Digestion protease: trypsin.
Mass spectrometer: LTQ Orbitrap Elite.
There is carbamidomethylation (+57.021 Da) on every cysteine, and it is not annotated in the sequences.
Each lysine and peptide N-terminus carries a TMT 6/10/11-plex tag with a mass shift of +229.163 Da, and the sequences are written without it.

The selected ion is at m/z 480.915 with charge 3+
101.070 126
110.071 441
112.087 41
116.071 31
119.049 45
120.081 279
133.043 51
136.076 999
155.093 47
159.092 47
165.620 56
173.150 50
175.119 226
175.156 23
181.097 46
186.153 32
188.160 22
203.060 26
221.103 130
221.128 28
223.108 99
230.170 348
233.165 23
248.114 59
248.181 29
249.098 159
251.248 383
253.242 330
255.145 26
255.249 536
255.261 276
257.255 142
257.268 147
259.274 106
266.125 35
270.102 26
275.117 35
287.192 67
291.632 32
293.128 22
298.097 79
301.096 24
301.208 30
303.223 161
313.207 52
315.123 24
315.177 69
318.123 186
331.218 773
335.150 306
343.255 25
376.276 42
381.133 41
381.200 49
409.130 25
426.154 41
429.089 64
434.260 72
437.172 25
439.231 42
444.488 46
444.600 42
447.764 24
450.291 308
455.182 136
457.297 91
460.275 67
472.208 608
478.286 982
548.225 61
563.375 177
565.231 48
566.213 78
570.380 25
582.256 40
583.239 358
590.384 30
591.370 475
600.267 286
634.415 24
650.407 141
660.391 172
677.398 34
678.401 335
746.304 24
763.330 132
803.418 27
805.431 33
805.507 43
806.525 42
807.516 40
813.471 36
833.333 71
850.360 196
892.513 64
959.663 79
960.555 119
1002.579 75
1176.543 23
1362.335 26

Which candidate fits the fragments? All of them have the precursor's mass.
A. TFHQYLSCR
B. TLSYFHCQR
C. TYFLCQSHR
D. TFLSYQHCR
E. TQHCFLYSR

(D)

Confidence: firm
Peaks accounted for: 175.119 y1 | 335.150 y2 | 472.208 y3 | 600.267 y4 | 763.330 y5 | 850.360 y6 | 331.218 b1 | 478.286 b2 | 591.370 b3 | 678.401 b4 | 318.123 y2-NH3 | 455.182 y3-NH3 | 582.256 y4-H2O | 583.239 y4-NH3 | 746.304 y5-NH3 | 833.333 y6-NH3 | 460.275 b2-H2O | 660.391 b4-H2O | 303.223 a1 | 450.291 a2 | 563.375 a3 | 650.407 a4 | 266.125 internal-QH | 270.102 internal-HC-CO | 298.097 internal-HC | 426.154 internal-QHC | 101.070 imm Q | 110.071 imm H | 112.087 imm R-NH3 | 120.081 imm F | 133.043 imm C(cam) | 136.076 imm Y | 230.170 intact tag